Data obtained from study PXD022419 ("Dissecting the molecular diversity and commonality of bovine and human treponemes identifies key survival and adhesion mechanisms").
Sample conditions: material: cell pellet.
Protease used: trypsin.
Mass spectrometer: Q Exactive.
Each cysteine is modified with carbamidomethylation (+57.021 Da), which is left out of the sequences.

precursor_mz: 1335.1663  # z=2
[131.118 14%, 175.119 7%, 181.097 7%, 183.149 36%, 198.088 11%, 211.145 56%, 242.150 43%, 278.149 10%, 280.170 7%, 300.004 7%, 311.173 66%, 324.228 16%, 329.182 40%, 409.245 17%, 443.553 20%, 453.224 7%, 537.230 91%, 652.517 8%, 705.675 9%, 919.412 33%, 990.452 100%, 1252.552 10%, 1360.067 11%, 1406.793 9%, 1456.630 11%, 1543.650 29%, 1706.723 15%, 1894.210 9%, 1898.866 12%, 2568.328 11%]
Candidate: IQSLPTPLLYSGFFDAPAVDACMR (fairly confident)
Modifications: only the fixed ones; Monoisotopic mass: 2668.3029 Da; Precursor error: +5.7 ppm; Matched intensity: 79%; Bonds covered: 10 of 23; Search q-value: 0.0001; Residues whose order the peaks leave open: I1-Q2, L4-L9, G12-F13, F14-D15, P17-D20, A21-M23
Ions assigned:
y1	175.119
int. LP-CO	183.149
int. LP	211.145
b2	242.150
b3-H2O	311.173
int. PLL	324.228
b3	329.182
int. LPTP	409.245
y4	537.230
y8	919.412
y9	990.452
y11	1252.552
y13	1456.630
y14	1543.650
y15	1706.723